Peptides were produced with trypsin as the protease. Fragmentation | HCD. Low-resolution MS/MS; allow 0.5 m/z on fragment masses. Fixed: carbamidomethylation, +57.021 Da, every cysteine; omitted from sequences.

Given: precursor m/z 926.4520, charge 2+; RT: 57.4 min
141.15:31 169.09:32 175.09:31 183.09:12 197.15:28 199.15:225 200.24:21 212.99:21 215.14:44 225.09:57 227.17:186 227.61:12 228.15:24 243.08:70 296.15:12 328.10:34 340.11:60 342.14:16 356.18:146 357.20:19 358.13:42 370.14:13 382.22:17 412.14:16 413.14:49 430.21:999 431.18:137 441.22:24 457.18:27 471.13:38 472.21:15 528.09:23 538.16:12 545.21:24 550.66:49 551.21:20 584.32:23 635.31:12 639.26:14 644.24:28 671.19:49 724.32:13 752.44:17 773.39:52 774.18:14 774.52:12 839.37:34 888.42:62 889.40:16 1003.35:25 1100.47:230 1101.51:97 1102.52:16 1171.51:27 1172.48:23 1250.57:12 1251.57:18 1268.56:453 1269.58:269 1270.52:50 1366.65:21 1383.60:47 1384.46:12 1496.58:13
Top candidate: LLELDPAPN[Deamidated]DEVDPGTR
Confidence: 98%
Mods: deamidation on N9
Explained intensity: 79%
Backbone bonds with an ion: 13 of 16
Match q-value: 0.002
Precursor neutral mass: 1850.889 Da
Stretches of unproven order: P14-T16
Assignments: 175.09 y1 | 199.15 a2 | 227.17 b2 | 328.10 a3 | 356.18 b3 | 357.20 b3 isotope | 413.14 y4-NH3 | 430.21 y4 | 431.18 y4 isotope | 441.22 a4 | 545.21 y5 | 550.66 y10++ | 584.32 b5 | 644.24 y6 | 752.44 b7 | 773.39 y7 | 888.42 y8 | 889.40 y8 isotope | 1003.35 y9 | 1100.47 y10 | 1101.51 y10 isotope | 1171.51 y11 | 1172.48 y11 isotope | 1250.57 y12-H2O | 1268.56 y12 | 1269.58 y12 isotope | 1366.65 y13-NH3 | 1383.60 y13 | 1384.46 y13 isotope